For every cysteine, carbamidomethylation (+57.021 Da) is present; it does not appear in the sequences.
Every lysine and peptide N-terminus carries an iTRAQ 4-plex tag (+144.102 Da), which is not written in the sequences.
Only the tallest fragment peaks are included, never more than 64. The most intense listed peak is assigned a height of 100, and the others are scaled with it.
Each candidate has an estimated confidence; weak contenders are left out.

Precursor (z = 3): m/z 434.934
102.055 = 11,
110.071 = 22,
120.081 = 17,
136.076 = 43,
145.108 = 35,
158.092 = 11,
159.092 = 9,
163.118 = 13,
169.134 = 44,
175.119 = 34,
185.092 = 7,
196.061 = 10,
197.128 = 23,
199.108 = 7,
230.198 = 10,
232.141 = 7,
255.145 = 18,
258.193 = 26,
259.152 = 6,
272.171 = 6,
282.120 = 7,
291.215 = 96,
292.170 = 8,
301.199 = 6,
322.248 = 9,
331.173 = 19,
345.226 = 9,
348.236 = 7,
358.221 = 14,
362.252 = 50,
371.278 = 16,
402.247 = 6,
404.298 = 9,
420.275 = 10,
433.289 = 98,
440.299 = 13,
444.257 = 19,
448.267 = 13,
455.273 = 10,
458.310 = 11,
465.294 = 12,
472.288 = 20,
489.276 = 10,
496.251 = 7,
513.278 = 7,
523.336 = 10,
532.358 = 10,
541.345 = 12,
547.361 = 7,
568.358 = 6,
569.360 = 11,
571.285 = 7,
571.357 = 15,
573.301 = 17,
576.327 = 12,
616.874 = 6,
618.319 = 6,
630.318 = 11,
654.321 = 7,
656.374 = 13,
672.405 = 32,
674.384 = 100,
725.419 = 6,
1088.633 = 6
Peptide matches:
  LLSTDPVAAK - 0.99
PTMs: only the fixed ones; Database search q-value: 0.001; Protein: AP-1 complex subunit beta-1 (Ap1b1, O35643); Organism: Mus musculus; Order not fixed by the main ion series: T4-D5
Labelled peaks:
145.108  intact tag
169.134  internal PV-CO
197.128  internal PV
230.198  a1
258.193  b1
291.215  y1
345.226  y2-NH3
362.252  y2
371.278  b2
433.289  y3
440.299  b3-H2O
458.310  b3
532.358  y4
541.345  b4-H2O
656.374  b5-H2O
674.384  b5

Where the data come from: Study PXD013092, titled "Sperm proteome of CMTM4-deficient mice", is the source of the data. The sample was obtained from Mus musculus. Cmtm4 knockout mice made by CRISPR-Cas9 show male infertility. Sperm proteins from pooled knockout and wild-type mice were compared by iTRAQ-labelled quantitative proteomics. The sample: material: sperm; itraq mix: Cmtm4 knockout and wild type. Proteins were digested with trypsin. Instrument | Q Exactive.